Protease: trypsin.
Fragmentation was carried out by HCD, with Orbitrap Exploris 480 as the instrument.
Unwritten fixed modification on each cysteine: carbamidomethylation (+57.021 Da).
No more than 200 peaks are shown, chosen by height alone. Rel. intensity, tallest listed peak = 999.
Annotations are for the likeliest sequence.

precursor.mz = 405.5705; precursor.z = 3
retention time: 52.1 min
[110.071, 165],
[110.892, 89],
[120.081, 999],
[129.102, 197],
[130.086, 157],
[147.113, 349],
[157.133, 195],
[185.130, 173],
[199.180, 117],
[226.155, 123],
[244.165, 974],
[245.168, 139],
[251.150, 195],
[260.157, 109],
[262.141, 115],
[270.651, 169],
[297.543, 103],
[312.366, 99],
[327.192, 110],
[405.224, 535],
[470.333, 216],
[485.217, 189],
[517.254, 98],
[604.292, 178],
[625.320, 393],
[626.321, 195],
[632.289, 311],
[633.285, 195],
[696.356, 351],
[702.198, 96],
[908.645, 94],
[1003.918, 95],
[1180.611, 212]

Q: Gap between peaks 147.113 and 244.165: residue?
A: Observed 97.052, residue mass 97.053, matched to proline (P).

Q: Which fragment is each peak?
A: 110.071 imm H; 120.081 imm F; 129.102 y1-H2O; 130.086 y1-NH3; 147.113 y1; 226.155 y2-H2O; 244.165 y2; 245.168 y2+i; 251.150 b2; 470.333 y4; 485.217 b4; 604.292 a5; 632.289 b5

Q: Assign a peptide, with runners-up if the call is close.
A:
  HLSM[+15.9949]FILLPK - high, 99%

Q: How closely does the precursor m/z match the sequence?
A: Expected m/z 405.5704; deviation +0.3 ppm.

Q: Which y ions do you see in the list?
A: y1, y2 and y4.

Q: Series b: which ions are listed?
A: b2, b4 and b5.